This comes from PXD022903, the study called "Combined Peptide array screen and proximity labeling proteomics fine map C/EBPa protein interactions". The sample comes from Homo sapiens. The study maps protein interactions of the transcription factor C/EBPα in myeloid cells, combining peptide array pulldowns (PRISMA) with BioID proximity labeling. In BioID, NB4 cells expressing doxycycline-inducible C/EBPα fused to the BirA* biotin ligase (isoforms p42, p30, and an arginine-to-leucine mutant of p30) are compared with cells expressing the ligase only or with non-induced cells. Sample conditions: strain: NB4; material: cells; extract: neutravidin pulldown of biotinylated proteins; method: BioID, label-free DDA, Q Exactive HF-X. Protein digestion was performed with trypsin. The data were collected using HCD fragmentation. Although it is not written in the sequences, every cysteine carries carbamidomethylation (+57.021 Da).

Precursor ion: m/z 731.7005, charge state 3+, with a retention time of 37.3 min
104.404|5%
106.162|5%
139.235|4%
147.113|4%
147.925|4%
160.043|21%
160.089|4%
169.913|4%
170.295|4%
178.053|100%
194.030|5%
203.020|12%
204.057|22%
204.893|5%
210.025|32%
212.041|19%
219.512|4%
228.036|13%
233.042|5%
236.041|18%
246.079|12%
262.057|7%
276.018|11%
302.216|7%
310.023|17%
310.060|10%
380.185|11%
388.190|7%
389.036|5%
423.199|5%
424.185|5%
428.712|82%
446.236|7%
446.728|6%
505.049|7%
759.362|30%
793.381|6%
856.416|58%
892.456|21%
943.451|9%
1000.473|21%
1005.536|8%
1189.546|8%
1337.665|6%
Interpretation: TPSHPTATVLSTGSPPSESPSR
Certainty: 90%
Formula: C92H149N27O35 | Matched intensity: 42% | Bonds covered: 9 of 21 | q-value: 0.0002 | Source protein: Period circadian protein homolog 3 (PER3, P56645) | Protein positions: 1035-1056 | Observed mass: 2192.080 Da
Peaks accounted for: 446.236 y4; 759.362 y7; 380.185 y7^2; 856.416 y8; 428.712 y8^2; 943.451 y9; 1000.473 y10; 423.199 b4; 793.381 b8; 892.456 b9; 446.728 b9^2; 1005.536 b10; 1337.665 b14; 388.190 b8-H2O^2